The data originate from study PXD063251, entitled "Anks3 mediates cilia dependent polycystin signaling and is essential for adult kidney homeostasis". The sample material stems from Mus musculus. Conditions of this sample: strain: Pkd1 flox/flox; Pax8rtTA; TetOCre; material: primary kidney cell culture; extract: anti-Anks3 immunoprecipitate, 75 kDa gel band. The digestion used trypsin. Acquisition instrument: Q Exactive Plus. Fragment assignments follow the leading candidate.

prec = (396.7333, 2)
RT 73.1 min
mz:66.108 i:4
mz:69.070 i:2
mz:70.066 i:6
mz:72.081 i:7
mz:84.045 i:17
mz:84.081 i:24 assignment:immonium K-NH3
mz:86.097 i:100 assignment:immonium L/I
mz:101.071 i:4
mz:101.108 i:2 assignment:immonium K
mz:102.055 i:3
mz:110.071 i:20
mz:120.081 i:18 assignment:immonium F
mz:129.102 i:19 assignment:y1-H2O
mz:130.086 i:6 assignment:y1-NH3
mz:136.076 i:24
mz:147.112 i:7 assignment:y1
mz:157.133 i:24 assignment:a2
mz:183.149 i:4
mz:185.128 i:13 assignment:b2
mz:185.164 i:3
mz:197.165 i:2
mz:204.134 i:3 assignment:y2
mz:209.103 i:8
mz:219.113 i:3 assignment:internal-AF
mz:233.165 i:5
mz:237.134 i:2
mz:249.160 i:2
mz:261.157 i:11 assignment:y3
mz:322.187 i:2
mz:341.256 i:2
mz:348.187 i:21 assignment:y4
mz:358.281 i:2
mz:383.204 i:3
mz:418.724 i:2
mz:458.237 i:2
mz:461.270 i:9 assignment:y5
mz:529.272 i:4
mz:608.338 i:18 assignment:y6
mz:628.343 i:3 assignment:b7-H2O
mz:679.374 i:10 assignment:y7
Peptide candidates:
  LAFLSGGK (prob. 0.99)
Theoretical neutral mass: 791.4541 Da
Error: -2.6 ppm
Backbone bonds with an ion: 7 of 7
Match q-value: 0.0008
From protein: SEC14 domain and spectrin repeat-containing protein 1 (Sestd1, Q80UK0)
Residues: 14-21
Neutral mass: 791.452 Da
Order not shown by the fragments: none